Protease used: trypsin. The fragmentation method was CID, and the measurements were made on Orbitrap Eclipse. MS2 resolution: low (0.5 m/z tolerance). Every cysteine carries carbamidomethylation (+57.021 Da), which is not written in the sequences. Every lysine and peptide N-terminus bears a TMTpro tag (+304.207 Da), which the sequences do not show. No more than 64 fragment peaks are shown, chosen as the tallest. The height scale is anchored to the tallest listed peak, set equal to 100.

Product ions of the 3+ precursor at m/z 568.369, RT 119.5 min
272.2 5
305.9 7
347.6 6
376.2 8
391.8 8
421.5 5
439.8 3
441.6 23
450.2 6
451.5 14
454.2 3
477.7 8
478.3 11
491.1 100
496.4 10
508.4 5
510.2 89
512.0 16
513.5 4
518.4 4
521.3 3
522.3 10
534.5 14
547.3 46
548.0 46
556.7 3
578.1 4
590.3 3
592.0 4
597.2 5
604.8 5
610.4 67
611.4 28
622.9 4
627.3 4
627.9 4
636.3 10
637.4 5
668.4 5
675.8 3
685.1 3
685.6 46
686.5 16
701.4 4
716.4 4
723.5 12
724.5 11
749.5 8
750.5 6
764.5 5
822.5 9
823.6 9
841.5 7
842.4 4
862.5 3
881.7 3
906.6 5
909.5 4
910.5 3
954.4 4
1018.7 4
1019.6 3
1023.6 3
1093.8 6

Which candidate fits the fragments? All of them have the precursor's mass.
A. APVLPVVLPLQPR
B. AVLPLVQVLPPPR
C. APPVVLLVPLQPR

A: APVLPVVLPLQPR.

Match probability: 99%
Annotation:
y2	272.2
b1	376.2
b6++	441.6
b7++	491.1
y4-NH3	496.4
y9++	510.2
b8++	547.3
y5	610.4
y5 isotope	611.4
b4	685.6
b4 isotope	686.5
y6	723.5
b5-H2O	764.5
y7	822.5
b6	881.7
y9	1018.7
y9 isotope	1019.6
b8	1093.8